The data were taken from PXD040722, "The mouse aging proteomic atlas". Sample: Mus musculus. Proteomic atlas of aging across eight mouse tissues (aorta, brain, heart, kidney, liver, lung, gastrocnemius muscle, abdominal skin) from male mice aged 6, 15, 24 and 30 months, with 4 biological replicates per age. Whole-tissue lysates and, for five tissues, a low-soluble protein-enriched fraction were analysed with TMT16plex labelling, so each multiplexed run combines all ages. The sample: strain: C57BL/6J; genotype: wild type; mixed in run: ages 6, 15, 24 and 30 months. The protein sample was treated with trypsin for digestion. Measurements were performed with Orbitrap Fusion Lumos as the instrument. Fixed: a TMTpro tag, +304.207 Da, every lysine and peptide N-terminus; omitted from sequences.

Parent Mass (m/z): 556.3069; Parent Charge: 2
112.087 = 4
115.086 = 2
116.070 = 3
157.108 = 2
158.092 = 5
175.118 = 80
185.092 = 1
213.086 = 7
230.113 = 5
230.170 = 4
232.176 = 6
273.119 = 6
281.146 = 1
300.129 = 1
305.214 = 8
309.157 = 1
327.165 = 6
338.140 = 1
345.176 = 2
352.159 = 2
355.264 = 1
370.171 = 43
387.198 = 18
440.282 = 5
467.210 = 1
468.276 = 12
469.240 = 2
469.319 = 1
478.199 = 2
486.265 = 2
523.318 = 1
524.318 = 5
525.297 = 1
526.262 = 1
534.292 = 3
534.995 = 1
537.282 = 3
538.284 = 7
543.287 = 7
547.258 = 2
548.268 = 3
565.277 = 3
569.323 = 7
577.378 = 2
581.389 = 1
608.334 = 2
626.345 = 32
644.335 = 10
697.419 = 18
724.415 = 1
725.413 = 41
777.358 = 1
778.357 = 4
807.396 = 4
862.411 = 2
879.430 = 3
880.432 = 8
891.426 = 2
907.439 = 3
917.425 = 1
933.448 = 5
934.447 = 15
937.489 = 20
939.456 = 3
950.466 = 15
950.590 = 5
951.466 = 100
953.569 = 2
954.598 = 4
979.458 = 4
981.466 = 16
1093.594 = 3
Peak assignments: 175.118 y(1) +R, 387.198 y(3) +PD, 486.265 y(4) +V, 543.287 y(5) +G, 644.335 y(6) +T, 468.276 b(1) +Y, 569.323 b(2) +T, 626.345 b(3) +G, 725.413 b(4) +V, 937.489 b(6) +PD, 157.108 y(1)-H2O, 158.092 y(1)-NH3, 273.119 y(2)-NH3, 370.171 y(3)-NH3, 469.240 y(4)-NH3, 526.262 y(5)-NH3, 608.334 b(3)-H2O, 440.282 a(1), 697.419 a(4), 185.092 internal PD-CO, 213.086 internal PD, 112.087 R-NH3 immonium, 305.214 cleaved tag
Candidate sequences:
1. YTGVPDR, probability 98%
Modifications: only the fixed ones | Monoisotopic mass: 1110.5994 Da | Bond coverage: 5 of 6 | Neutral mass: 1110.599 Da